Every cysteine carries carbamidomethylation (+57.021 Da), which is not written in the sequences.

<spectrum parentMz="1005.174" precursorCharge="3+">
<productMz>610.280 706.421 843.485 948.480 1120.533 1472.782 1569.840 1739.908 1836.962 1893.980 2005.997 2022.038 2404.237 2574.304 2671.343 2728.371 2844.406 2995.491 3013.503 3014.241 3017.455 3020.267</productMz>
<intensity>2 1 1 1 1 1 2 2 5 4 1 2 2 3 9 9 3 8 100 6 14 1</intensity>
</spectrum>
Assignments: y6 at 706.421, y7 at 843.485, y14 at 1472.782, y15 at 1569.840, y17 at 1739.908, y18 at 1836.962, y19 at 1893.980, y20 at 2022.038, y24 at 2404.237, y26 at 2574.304, y27 at 2671.343, y28 at 2728.371, b7 at 610.280, b12 at 1120.533, p at 3013.503
Putative peptide: GLDGPP[+15.9949]GPDGLQGPP[+15.9949]GPP[+15.9949]GTTSVAHGFLITR
Assignment confidence: 0.35
Observed mass: 3012.500 Da

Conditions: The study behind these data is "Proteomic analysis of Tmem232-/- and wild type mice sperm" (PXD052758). organism=Mus musculus. Sample details: material: sperm from caudal epididymis; time: 8 weeks old; multiplexed genotypes: Tmem232 knockout and wild type. Proteins were cut into peptides with trypsin. Tandem mass spectra were obtained on timsTOF Pro. The peak lists were processed by MaxQuant, which moves fragments of known charge to their 1+ m/z.